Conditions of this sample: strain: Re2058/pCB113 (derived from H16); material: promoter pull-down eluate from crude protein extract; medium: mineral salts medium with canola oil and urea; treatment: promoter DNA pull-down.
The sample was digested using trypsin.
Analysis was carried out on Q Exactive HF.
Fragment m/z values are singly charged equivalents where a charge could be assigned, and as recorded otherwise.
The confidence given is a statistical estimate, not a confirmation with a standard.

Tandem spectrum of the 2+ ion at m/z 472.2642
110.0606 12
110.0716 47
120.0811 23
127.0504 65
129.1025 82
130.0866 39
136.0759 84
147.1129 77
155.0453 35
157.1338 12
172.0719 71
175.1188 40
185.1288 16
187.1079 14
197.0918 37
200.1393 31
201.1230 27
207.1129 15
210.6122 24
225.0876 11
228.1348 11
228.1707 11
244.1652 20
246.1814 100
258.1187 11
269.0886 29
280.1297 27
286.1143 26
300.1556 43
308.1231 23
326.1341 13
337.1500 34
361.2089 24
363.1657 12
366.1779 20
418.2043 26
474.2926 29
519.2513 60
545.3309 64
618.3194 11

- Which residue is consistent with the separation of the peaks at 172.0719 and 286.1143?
  That is a gap of 114.0424, so it matches asparagine (N) (residue mass 114.0429).

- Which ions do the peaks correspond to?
  147.1129,y1
246.1814,y2
361.2089,y3
474.2926,y4
545.3309,y5
172.0719,b2
286.1143,b3
129.1025,y1-H2O
130.0866,y1-NH3
228.1707,y2-H2O
155.0453,b2-NH3
269.0886,b3-NH3
258.1187,a3
300.1556,int(ALD)

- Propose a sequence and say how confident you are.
  GNNIALDVK - very high

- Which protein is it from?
  Co-chaperonin GroES (groES, Q0KDR8), residues 52 to 60.